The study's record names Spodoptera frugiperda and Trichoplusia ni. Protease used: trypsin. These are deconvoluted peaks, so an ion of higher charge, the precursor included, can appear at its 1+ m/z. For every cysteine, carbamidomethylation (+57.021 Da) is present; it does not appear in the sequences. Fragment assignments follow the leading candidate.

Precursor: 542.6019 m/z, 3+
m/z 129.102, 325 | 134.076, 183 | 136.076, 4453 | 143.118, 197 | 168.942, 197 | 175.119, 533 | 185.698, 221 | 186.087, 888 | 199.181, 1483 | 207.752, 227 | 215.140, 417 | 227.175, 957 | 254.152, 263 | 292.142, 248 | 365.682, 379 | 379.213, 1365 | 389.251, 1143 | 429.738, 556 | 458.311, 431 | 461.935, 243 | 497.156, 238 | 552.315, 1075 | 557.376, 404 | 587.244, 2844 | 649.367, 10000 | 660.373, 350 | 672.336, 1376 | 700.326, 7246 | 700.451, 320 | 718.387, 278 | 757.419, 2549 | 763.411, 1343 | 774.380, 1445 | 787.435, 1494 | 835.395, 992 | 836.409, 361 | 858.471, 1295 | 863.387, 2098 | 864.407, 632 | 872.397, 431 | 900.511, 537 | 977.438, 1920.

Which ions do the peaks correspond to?
y1 +R at 175.12, y3 +TI at 389.25, y4 +Y at 552.32, y5 +P at 649.37, y6 +N at 763.41, b5 at 587.24, b6 +L at 700.33, b7 +Y at 863.39, b8 +N at 977.44, a6 at 672.34, a7 at 835.40, internal TI at 215.14, imm Y at 136.08

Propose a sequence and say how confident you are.
RDEEGLYNPYTIR
Probability correct: 0.99

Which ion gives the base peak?
m/z 649.367 corresponds to y5, i.e. the last 5 residues (PYTIR), charge 1+.